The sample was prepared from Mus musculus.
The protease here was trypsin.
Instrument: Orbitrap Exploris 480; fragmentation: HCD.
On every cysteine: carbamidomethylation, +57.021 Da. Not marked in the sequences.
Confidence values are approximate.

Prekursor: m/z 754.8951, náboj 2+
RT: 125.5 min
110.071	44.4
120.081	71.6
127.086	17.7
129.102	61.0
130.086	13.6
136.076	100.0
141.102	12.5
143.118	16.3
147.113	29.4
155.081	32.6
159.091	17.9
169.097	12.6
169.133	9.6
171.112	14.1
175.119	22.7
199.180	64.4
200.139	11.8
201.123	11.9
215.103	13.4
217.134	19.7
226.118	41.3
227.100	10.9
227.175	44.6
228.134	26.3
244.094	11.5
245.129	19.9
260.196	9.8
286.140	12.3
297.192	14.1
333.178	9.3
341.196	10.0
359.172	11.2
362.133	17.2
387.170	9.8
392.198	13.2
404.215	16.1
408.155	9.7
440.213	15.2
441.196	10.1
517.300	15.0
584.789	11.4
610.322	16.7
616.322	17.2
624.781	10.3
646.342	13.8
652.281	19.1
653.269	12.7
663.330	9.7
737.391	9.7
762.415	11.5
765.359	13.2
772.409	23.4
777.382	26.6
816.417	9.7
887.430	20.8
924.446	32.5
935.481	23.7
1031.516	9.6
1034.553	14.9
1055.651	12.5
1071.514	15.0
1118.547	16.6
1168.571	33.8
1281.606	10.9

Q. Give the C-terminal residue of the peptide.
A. K, that is, lysine.

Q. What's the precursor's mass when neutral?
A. Neutral mass = 2 × (m/z − 1.00728) = 1507.776 Da.

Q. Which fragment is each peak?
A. [(147.113, "y1"), (333.178, "y3"), (404.215, "y4"), (517.300, "y5"), (646.342, "y6"), (777.382, "y7"), (924.446, "y8"), (1071.514, "y9"), (1168.571, "y10"), (584.789, "y10 2+"), (227.175, "b2"), (129.102, "y1-H2O"), (130.086, "y1-NH3"), (199.180, "a2"), (359.172, "internal NPF"), (392.198, "internal PFF"), (652.281, "internal PFFME"), (765.359, "internal PFFMEI"), (120.081, "F immonium")]

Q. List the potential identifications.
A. ILNPFFMEIAADK, probability 0.99
Probable co-eluting peptide: GPAVGIDLGTTYSCVGVFQHGK (3+, m/z 755.04): b2 155.081, b3 226.118, y3 341.196, b7 610.322, y5 616.322, y7 772.409, y9 1031.516, y10 1118.547, y11 1281.606